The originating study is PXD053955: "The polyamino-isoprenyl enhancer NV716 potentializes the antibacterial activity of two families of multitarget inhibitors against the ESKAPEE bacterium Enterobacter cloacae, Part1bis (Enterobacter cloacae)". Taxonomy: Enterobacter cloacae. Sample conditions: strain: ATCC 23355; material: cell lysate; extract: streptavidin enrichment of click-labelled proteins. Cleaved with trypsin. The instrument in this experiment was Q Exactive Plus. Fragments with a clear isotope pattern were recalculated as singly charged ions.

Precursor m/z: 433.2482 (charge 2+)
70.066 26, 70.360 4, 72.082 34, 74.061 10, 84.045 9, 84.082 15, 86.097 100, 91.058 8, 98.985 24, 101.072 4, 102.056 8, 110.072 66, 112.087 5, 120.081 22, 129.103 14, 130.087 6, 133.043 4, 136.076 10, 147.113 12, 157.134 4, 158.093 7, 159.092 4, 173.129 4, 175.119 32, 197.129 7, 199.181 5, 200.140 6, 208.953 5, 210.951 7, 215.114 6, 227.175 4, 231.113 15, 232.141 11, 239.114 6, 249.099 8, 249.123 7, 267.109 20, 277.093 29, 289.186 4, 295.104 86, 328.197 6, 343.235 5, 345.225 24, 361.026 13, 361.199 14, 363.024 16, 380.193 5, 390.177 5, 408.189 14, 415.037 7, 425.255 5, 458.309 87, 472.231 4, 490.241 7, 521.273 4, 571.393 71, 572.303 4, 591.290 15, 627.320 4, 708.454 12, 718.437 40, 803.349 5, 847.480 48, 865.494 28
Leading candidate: (fo)-EHILLGR
Est. probability: 90%
Alternatives: none found
Mods: formylation on the N-terminus
Monoisotopic mass: 864.4818 Da
Intensity explained: 58%
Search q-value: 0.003
Fragment matches:
| m/z | ion |
|---|---|
| 175.119 | y1 |
| 232.141 | y2 |
| 345.225 | y3 |
| 458.309 | y4 |
| 571.393 | y5 |
| 708.454 | y6 |
| 295.104 | b2 |
| 408.189 | b3 |
| 521.273 | b4 |
| 158.093 | y1-NH3 |
| 215.114 | y2-NH3 |
| 328.197 | y3-NH3 |
| 277.093 | b2-H2O |
| 390.177 | b3-H2O |
| 267.109 | a2 |
| 380.193 | a3 |
| 865.494 | precursor |
| 199.181 | int. IL-CO |
| 227.175 | int. IL |
| 84.045 | imm(E-H2O) |
| 86.097 | imm(L/I) |
| 102.056 | imm(E) |
| 110.072 | imm(H) |
| 112.087 | imm(R-NH3) |